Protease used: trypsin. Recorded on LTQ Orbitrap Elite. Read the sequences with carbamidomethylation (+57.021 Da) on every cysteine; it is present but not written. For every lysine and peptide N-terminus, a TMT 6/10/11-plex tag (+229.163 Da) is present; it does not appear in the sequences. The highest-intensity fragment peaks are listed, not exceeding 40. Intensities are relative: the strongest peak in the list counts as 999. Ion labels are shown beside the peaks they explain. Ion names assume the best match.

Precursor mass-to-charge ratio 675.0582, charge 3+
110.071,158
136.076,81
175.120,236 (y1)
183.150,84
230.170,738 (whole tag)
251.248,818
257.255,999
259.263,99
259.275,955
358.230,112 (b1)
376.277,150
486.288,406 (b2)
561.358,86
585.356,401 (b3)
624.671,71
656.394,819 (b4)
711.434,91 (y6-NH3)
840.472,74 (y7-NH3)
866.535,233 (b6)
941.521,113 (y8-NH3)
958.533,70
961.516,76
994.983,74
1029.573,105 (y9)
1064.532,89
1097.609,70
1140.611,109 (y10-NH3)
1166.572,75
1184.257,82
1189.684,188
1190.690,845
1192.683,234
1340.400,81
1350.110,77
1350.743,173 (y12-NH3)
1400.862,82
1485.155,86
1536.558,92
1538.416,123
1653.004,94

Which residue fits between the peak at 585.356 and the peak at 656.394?
They sit 71.038 apart, and that matches alanine (A) (residue mass 71.037).

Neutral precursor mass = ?
2022.153 Da [(m/z − 1.00728) × 3].

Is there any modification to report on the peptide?
None.

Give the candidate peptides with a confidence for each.
QQVAPLQATEVANIRR
Confidence: 0.99

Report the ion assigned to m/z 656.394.
m/z 656.394 is assigned as b4, that is, the first 4 residues (QQVA), charge 1+.

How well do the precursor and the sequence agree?
The error is -0.5 ppm relative to the theoretical m/z of 675.0585.